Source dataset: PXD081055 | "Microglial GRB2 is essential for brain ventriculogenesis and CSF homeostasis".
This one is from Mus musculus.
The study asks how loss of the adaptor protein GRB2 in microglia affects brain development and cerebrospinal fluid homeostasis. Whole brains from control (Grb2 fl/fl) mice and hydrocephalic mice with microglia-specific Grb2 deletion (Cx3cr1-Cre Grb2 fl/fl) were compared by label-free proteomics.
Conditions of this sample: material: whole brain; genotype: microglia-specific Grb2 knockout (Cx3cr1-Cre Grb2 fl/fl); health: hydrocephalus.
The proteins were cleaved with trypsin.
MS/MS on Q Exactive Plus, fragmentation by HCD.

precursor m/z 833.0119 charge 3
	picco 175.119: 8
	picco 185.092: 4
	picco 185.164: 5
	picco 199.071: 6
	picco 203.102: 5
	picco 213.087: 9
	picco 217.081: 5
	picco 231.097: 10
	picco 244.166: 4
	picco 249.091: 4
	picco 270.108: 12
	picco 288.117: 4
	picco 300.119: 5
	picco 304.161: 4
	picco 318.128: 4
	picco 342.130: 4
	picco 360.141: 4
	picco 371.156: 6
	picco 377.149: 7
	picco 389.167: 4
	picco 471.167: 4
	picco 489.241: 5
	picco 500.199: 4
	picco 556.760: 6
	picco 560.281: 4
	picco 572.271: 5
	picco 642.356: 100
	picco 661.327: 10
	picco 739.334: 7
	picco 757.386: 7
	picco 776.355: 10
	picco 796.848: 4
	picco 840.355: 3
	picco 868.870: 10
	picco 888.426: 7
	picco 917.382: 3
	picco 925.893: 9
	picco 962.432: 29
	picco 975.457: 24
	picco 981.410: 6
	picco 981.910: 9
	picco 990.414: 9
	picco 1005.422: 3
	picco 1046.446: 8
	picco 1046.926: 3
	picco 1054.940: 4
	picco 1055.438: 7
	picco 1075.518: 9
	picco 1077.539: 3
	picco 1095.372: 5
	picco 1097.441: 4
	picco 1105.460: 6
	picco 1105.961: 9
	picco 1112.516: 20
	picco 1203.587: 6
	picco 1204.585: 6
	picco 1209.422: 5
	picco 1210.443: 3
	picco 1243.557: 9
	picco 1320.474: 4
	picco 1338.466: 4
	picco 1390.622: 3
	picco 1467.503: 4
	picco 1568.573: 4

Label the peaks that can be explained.
- y1 +R, 175.119
- y2 +E, 304.161
- y5 +PQL, 642.356
- y6 +D, 757.386
- y7 +M, 888.426
- y8 +S, 975.457
- y9 +H, 1112.516
- y9++, 556.760
- y10 +M, 1243.557
- y11 +F, 1390.622
- y12++ +S, 739.334
- y13++ +D, 796.848
- y14++ +S, 840.355
- y15++ +G, 868.870
- y16++ +N, 925.893
- y17++ +E, 990.414
- y18++ +E, 1054.940
- y19++ +T, 1105.460
- b3 +ASE, 288.117
- b4 +T, 389.167
- b20++, 1097.441
- y16-NH3++, 917.382
- y17-H2O++, 981.410
- y17-NH3++, 981.910
- b3-H2O, 270.108
- b4-H2O, 371.156
- b5-H2O, 500.199
- DP-CO internal, 185.092
- SE-H2O internal, 199.071
- ET-CO internal, 203.102
- DP internal, 213.087
- SE internal, 217.081
- ET internal, 231.097
- SET-H2O internal, 300.119
- SET internal, 318.128
- ETE-H2O internal, 342.130
- ETE internal, 360.141
- HSMD internal, 471.167
- y18++ M+1, 1055.438
- y19++ M+1, 1105.961

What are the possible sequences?
ASETEENGSDSFMHSMDPQLER 0.99
Likely also present: LVTM(+15.99)QIWDTAGQER (2+), giving y4 489.241, y5 560.281, y6 661.327, y7 776.355, y8 962.432, y9 1075.518